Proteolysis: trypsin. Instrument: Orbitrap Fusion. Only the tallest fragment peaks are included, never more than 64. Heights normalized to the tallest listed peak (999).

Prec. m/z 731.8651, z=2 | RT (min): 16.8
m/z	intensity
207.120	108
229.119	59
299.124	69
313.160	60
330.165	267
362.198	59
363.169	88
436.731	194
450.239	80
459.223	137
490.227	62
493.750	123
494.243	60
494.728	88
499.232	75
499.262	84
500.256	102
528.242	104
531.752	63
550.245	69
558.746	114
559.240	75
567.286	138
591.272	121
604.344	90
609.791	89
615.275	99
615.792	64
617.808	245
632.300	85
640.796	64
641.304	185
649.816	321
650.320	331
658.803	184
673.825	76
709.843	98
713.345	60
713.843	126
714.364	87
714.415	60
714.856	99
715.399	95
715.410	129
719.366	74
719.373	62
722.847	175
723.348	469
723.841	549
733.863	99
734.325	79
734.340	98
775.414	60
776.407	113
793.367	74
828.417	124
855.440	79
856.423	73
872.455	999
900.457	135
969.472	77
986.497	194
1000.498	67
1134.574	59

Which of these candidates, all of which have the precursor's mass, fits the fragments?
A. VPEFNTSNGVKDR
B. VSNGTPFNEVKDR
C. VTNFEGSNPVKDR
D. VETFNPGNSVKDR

D, peptide VETFNPGNSVKDR.

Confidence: 99%
Fragment matches: b2 = 229.119, b3 = 330.165, y8++ = 436.731, b4-H2O = 459.223, y9++ = 493.750, y10++ = 567.286, b5 = 591.272, y5 = 604.344, y11++ = 617.808, y12-NH3++ = 673.825, precursor-NH3++ = 723.348, y7 = 775.414, y8-NH3 = 855.440, y8 = 872.455, y9-NH3 = 969.472, y9 = 986.497